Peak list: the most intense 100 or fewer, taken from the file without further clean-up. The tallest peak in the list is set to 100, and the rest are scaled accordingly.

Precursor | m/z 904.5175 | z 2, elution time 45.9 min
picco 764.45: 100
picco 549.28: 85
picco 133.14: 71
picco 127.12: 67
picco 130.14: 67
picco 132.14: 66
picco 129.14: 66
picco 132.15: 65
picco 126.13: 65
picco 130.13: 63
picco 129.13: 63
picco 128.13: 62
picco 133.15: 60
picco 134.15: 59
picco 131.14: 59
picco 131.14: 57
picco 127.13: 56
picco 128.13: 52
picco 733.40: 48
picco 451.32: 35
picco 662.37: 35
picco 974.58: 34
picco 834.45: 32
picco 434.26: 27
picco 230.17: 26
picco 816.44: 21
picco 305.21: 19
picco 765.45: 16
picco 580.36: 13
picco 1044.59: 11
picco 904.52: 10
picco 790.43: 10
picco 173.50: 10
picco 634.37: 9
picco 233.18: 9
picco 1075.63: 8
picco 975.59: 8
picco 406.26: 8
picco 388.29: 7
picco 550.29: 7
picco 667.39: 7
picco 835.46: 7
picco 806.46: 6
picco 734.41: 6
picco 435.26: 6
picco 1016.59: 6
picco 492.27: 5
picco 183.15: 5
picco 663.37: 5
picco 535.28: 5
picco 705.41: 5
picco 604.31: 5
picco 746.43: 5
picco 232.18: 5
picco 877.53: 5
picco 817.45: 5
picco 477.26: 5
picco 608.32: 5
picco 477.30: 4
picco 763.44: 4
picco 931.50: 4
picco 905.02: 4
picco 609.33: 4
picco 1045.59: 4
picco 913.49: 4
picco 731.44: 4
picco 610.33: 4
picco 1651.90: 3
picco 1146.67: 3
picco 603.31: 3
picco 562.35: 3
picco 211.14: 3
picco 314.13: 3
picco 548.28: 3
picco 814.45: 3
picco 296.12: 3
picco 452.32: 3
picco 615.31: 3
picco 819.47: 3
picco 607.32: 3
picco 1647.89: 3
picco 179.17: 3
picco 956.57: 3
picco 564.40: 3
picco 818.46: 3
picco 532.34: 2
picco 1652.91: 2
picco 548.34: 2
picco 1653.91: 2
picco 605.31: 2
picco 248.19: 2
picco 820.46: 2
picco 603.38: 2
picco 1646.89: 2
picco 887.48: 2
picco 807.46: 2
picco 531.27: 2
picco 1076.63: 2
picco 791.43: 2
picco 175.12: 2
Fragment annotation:
- 451.32: y1
- 580.36: y2
- 667.39: y3
- 764.45: y4
- 877.53: y5
- 974.58: y6
- 1075.63: y7
- 1146.67: y8
- 434.26: b1
- 549.28: b2
- 662.37: b3
- 733.40: b4
- 834.45: b5
- 931.50: b6
- 1044.59: b7
- 562.35: y2-18
- 746.43: y4-18
- 956.57: y6-18
- 531.27: b2-18
- 816.44: b5-18
- 913.49: b6-18
- 406.26: a1
- 634.37: a3
- 705.41: a4
- 806.46: a5
- 1016.59: a7
- 904.52: parent^2
- 183.15: int PL-28
- 211.14: int PL
- 296.12: int PSE-18
- 314.13: int PSE
- 305.21: cleaved tag
- 126.13: reporter ion
- 127.12: reporter ion
- 127.13: reporter ion
- 128.13: reporter ion
- 128.13: reporter ion
- 129.13: reporter ion
- 129.14: reporter ion
- 130.13: reporter ion
- 130.14: reporter ion
- 131.14: reporter ion
- 131.14: reporter ion
- 132.14: reporter ion
- 132.15: reporter ion
- 133.14: reporter ion
- 133.15: reporter ion
- 134.15: reporter ion
- 435.26: b1+i
- 452.32: y1+i
- 550.29: b2+i
- 663.37: b3+i
- 734.41: b4+i
- 765.45: y4+i
- 807.46: a5+i
- 817.45: b5-18+i
- 835.46: b5+i
- 905.02: parent^2+i
- 975.59: y6+i
- 1045.59: b7+i
- 1076.63: y7+i
Matches:
1. [TMTpro]-EDIATPLPSEK[TMTpro] [0.99]
Modifications: a TMTpro tag on the N-terminus and a TMTpro tag on K11
Formula: C68[13C]14H136N14[15N]4O26
Explained intensity: 91%
Bond coverage: 10 of 10
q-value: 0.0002

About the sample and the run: The material is from Rattus norvegicus. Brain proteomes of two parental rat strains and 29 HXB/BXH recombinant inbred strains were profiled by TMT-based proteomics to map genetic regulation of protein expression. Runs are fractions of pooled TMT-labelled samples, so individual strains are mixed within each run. Sample conditions: material: whole brain. The protease here was trypsin. Mass spectrometer Orbitrap Fusion, fragmentation HCD.